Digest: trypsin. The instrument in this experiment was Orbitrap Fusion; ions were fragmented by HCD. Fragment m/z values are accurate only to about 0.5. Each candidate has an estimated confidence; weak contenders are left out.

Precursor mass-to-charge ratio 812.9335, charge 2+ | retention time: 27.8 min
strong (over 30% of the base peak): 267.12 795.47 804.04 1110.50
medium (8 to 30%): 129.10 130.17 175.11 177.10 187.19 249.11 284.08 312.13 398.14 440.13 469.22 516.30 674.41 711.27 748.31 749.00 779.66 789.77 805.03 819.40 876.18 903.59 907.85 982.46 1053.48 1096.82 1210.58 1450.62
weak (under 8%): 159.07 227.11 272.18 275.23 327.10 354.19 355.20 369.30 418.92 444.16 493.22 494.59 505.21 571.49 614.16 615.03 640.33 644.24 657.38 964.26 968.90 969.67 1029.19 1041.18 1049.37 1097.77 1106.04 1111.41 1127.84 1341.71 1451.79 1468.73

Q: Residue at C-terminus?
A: Residue: arginine (R).

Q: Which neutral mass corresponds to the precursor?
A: Neutral mass: 1623.852 Da; formula: (m/z − 1.00728) × 2.

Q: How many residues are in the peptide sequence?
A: Peptide length = 13 residues.

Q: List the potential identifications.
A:
1. EHMIQNEVSILRR: 99%

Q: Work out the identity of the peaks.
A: 175.11 y1, 249.11 b2-H2O, 267.12 b2, 398.14 b3, 444.16 y3, 493.22 b4-H2O, 644.24 y5, 748.31 y12^2+, 804.04 parent-H2O^2+, 964.26 b8-NH3, 969.67 y8-NH3, 1210.58 y10-NH3, 1341.71 y11-NH3, 1450.62 b12, 1451.79 b12 iso1

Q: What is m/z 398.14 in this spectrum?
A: At m/z 398.14: b3, corresponding to the first 3 residues (EHM), charge 1+.

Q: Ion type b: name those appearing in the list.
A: b2, b3 and b12.

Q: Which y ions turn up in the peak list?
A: y1, y3, y5 and y12.